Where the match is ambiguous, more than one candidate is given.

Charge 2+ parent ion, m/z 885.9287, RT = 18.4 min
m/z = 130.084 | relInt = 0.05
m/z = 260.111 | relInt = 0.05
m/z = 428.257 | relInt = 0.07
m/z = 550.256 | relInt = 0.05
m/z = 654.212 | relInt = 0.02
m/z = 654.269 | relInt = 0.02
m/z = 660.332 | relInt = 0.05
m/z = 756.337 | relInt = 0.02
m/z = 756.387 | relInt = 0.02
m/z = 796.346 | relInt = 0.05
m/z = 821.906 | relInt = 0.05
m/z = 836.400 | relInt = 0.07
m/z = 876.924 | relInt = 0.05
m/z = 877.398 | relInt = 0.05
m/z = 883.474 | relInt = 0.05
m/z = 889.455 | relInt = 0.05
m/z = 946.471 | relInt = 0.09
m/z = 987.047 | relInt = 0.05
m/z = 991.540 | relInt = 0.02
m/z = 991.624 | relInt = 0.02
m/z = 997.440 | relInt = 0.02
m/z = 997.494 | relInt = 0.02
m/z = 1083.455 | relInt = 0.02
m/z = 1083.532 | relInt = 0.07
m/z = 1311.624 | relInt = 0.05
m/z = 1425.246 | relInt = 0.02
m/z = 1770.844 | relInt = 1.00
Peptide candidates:
  VC[Carbamidomethyl]SIDLHGDHTFELK (99%)
Modified residues: carbamidomethylation on C2; Elemental formula: C77H119N21O25S; Explained intensity: 26%; Bonds covered: 8 of 14; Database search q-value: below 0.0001; Neutral mass: 1769.843 Da
Fragment ions: 130.08 = y1-NH3 | 260.11 = b2 | 756.34 = b13++ | 756.39 = y13++ | 836.40 = y14++ | 876.92 = p-H2O++ | 889.46 = y7 | 946.47 = y8 | 997.44 = b9 | 1083.53 = y9 | 1311.62 = y11

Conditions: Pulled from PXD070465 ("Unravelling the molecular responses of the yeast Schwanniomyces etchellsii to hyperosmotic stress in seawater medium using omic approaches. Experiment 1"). Cells lysed, protein cleaned on 1D SDS-PAGE gel, trypsin digestion; nanoLC C18, 45 min gradient, TripleTOF 6600plus in SWATH mode, spectral library from gel slices. Enzyme: trypsin. The spectra were recorded on TripleTOF 6600+.